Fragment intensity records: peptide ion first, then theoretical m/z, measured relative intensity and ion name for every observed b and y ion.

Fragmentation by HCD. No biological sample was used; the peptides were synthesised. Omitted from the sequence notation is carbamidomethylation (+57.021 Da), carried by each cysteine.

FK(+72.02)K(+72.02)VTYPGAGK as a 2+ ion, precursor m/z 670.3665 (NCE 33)
596.83(100) (y10^2+)
429.25(90) (y5)
147.11(72) (y1)
592.31(61) (y6)
348.19(38) (b2)
792.43(32) (y8)
693.36(30) (y7)
992.54(26) (y9)
275.17(23) (y3)
548.31(23) (b3)
204.13(13) (y2)

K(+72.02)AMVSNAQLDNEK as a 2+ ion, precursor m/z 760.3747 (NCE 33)
403.20(100) (b3)
1018.48(83) (y9)
272.16(77) (b2)
1248.59(51) (y11)
1117.55(36) (y10)
505.23(23) (y4)
618.31(21) (y5)
390.20(19) (y3)
931.45(18) (y8)
1319.63(17) (y12)
817.41(17) (y7)
147.11(16) (y1)
746.37(12) (y6)
502.27(5) (b4)
774.38(3) (b7)
276.16(3) (y2)

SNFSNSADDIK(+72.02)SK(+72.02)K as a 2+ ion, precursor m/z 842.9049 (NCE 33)
202.08(100) (b2)
434.26(55) (y3)
634.38(49) (y4)
1135.58(38) (y9)
1336.66(38) (y11)
1048.55(37) (y8)
977.51(36) (y7)
1249.63(29) (y10)
349.15(25) (b3)
347.23(22) (y2)
747.46(20) (y5)
862.49(19) (y6)
147.11(14) (y1)
436.18(6) (b4)
1483.73(4) (y12)
637.26(2) (b6)
550.23(2) (b5)